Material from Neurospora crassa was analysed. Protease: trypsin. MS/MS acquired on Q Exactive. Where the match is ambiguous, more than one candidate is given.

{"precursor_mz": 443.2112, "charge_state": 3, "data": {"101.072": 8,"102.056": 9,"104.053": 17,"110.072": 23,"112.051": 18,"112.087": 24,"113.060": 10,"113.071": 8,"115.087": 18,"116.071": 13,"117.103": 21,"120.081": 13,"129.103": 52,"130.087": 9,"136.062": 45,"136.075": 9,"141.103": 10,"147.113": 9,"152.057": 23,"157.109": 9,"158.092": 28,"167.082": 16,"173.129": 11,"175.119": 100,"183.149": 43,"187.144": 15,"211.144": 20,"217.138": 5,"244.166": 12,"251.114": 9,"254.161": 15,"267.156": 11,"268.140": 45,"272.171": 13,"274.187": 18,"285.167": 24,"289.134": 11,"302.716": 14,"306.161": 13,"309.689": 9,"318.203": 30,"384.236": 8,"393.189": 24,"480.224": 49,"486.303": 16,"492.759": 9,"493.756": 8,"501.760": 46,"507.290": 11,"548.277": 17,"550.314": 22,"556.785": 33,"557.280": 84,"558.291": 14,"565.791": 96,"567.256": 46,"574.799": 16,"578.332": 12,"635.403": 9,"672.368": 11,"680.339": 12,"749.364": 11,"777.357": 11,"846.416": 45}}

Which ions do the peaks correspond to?
101.072: Imm-Q
104.053: Imm-M
112.087: Imm-R-17
157.109: y(1)-18
158.092: y(1)-17
175.119: y(1)
289.134: y(2)-17
306.161: y(2)
384.236: b(3)
393.189: y(3)
480.224: y(4)
501.760: y(9)-98^2+
550.314: b(5)-98
565.791: y(10)-98^2+
567.256: y(5)
680.339: y(6)
749.364: y(7)-98
846.416: y(8)-98

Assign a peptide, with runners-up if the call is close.
1) VQRPS(+79.97)LSSSMR [99%]

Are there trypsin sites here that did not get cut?
Missed cleavages: none.

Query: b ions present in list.
b3.

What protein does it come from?
phosphoserine phosphatase (NCU02004, Q7SFM8), residues 10 to 20.